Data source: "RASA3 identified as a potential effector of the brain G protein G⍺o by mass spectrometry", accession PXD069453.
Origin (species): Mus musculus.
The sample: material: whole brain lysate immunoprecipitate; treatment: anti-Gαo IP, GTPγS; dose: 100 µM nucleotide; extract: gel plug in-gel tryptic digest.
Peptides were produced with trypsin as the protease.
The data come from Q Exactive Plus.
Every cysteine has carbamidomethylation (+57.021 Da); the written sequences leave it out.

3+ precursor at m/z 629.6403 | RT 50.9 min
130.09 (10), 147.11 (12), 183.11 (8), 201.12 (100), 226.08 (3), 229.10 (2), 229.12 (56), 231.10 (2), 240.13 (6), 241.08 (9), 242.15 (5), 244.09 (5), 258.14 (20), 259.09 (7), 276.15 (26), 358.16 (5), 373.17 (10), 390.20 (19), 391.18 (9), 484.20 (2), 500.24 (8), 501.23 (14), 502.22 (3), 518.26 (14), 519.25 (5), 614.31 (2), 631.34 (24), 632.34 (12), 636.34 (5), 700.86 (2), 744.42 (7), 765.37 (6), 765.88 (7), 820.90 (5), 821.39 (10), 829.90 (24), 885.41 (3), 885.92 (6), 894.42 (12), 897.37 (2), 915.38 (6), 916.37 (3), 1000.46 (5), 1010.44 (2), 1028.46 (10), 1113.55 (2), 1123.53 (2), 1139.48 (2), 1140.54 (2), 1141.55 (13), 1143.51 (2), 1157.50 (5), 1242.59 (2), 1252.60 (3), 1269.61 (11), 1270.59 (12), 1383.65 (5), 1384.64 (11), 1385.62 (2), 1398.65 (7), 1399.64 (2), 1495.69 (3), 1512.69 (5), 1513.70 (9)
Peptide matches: {"VEEEEERNQILQNEK": 0.99}
PTMs: none
Molecular formula: C77H127N23O32
Matched intensity: 72%
Cleavages seen: 11 of 14
From protein: Myosin-10 (Myh10, Q61879)
Position in protein: 931-945
Species: Mus musculus
Observed mass: 1885.899 Da
Residues the ladder does not order: E6-Q9
Peaks accounted for:
  130.09 y1-NH3
  147.11 y1
  201.12 a2
  226.08 int(NE-H2O)
  229.12 b2
  231.10 int(EE-CO)
  241.08 int(EE-H2O)
  242.15 int(QI)
  244.09 int(NE)
  258.14 y2-H2O
  259.09 int(EE)
  276.15 y2
  358.16 b3
  373.17 y3-NH3
  390.20 y3
  500.24 y4-H2O
  501.23 y4-NH3
  518.26 y4
  614.31 y5-NH3
  631.34 y5
  636.34 y10++
  700.86 y11++
  744.42 y6
  765.37 y12++
  765.88 y12++ M+1
  820.90 y13-H2O++
  821.39 y13-NH3++
  829.90 y13++
  885.41 y14-H2O++
  885.92 y14-NH3++
  894.42 y14++